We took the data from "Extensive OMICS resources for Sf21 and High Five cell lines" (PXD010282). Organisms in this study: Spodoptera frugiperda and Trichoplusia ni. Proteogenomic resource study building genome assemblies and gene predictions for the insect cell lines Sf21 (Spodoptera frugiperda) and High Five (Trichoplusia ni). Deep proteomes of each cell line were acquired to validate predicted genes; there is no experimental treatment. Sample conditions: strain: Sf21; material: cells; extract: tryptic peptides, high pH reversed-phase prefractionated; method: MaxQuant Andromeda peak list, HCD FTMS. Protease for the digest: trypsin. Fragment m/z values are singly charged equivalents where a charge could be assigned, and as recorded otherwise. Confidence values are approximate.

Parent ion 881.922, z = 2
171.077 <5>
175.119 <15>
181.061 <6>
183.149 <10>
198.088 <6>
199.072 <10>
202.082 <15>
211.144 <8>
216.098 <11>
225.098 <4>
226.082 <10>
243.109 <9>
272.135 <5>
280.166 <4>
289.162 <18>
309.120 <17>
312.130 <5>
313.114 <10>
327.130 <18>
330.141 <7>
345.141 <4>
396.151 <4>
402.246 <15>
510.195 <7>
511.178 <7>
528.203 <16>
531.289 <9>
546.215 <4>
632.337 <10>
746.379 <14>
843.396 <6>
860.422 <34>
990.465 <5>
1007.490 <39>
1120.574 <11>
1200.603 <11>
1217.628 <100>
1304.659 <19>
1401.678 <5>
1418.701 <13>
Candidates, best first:
1. ESQNSPLFNNTEINR [99%]
Formula: C73H115N23O28; Theoretical neutral mass: 1761.8282 Da; Matched intensity: 86%; Measured neutral mass: 1761.829 Da; Residues the ladder does not order: E1-Q3
Annotation:
175.119 → y1
289.162 → y2
402.246 → y3
531.289 → y4
632.337 → y5
746.379 → y6
860.422 → y7
1007.490 → y8
1120.574 → y9
1217.628 → y10
1304.659 → y11
1418.701 → y12
345.141 → b3
546.215 → b5
272.135 → y2-NH3
843.396 → y7-NH3
990.465 → y8-NH3
1200.603 → y10-NH3
1401.678 → y12-NH3
199.072 → b2-H2O
327.130 → b3-H2O
528.203 → b5-H2O
183.149 → internal PL-CO
198.088 → internal SQ-H2O
202.082 → internal NS
211.144 → internal PL
216.098 → internal SQ
243.109 → internal QN
312.130 → internal SQN-H2O
330.141 → internal SQN